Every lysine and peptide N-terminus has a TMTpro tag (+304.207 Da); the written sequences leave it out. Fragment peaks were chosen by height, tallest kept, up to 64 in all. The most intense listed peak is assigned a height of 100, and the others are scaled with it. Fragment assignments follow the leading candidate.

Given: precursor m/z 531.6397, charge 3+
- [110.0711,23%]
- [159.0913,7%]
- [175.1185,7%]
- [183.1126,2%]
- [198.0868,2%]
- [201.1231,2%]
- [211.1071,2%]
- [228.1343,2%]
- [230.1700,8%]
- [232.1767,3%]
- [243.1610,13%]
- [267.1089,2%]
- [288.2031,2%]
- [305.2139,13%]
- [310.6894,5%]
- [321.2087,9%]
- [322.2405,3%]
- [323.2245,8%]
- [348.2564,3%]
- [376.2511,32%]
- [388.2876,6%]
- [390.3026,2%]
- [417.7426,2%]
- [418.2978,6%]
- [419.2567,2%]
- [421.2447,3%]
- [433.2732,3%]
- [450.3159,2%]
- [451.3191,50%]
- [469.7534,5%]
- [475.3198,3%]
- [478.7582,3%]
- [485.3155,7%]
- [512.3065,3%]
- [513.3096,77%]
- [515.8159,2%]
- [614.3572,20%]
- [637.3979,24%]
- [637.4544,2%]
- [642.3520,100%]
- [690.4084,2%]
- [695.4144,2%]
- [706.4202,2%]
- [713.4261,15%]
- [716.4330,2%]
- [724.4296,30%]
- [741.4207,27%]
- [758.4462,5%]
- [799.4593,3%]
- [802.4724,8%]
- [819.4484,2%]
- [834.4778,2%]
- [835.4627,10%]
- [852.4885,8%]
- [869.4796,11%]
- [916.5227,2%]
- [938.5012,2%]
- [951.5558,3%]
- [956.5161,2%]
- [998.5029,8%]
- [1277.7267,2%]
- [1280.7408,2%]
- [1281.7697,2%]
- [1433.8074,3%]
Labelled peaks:
* 451.3191 = y1 +K
* 637.3979 = y2 +W
* 724.4296 = y3 +S
* 852.4885 = y4 +Q
* 951.5558 = y5 +V
* 376.2511 = b1 +A
* 513.3096 = b2 +H
* 642.3520 = b3 +E
* 741.4207 = b4 +V
* 869.4796 = b5 +Q
* 956.5161 = b6 +S
* 478.7582 = b6^2+
* 310.6894 = y2-NH3^2+
* 706.4202 = y3-H2O
* 834.4778 = y4-H2O
* 835.4627 = y4-NH3
* 417.7426 = y4-H2O^2+
* 938.5012 = b6-H2O
* 469.7534 = b6-H2O^2+
* 348.2564 = a1
* 485.3155 = a2
* 614.3572 = a3
* 713.4261 = a4
* 228.1343 = internal VQ
* 267.1089 = internal HE
* 110.0711 = H immonium
* 159.0913 = W immonium
* 305.2139 = tag ion
Candidates:
- AHEVQSWK | very strong
Modifications: only the fixed ones | Formula: C60[13C]14H115N15[15N]4O19 | Backbone bonds with an ion: 7 of 7 | Taxon: Mus musculus | Observed mass: 1591.897 Da

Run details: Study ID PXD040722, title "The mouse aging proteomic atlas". Biological source: Mus musculus. Proteins were subjected to digestion with trypsin. Instrument | Orbitrap Fusion Lumos.